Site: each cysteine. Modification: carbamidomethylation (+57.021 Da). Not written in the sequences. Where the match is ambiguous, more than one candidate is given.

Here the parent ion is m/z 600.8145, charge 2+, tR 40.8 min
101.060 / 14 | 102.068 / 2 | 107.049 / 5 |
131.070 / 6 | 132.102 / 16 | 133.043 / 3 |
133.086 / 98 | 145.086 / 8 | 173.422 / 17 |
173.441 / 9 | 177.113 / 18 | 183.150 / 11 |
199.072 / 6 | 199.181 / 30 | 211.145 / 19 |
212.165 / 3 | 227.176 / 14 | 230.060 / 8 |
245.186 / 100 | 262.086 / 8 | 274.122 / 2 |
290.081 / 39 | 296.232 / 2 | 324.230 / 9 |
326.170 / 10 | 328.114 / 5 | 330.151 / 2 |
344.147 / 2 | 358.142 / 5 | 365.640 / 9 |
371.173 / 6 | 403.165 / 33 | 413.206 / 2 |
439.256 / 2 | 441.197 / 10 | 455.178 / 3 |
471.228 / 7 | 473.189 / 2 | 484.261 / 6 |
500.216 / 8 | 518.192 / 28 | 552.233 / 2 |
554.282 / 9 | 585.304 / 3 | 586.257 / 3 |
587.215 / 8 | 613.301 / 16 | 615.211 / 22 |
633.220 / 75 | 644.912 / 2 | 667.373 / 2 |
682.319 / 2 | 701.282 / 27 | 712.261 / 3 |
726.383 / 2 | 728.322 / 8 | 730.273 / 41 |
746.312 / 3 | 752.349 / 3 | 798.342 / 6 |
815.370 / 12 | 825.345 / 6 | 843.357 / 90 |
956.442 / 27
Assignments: 245.186 -> y2, 843.357 -> b7, 633.220 -> b5, 730.273 -> b6, 290.081 -> b2, 403.165 -> b3, 518.192 -> b4, 956.442 -> b8, 615.211 -> b5-H2O, 211.145 -> int(PL), 132.102 -> y1, 227.176 -> y2-H2O, 183.150 -> int(PL-CO), 441.197 -> int(LDDP), 326.170 -> int(DPL), 324.230 -> int(PLI), 262.086 -> a2, 825.345 -> b7-H2O, 328.114 -> int(DDP), 712.261 -> b6-H2O, 133.043 -> a1, 344.147 -> int(LDD), 439.256 -> int(DPLI), 473.189 -> int(ELDD)
Putative peptide: CELDDPLILI
Posterior probability: 0.99
Modifications: only the fixed ones | Calculated monoisotopic mass: 1199.6108 Da | Intensity explained: 60% | Backbone bonds with an ion: 8 of 9 | Cleavage: one end was not made by the enzyme | Stretches of unproven order: C1-E2

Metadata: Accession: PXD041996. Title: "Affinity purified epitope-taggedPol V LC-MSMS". Sample origin: Arabidopsis thaliana. Sample conditions: strain: T87 cell line; material: cultured cells; genotype: stably expressing 3xFLAG-10xHis-NRPE1 and GFP; extract: anti-FLAG affinity purified Pol V complex; medium: JPL3 medium. Digestion enzyme: trypsin. Spectra were acquired by HCD fragmentation; the instrument was Q Exactive.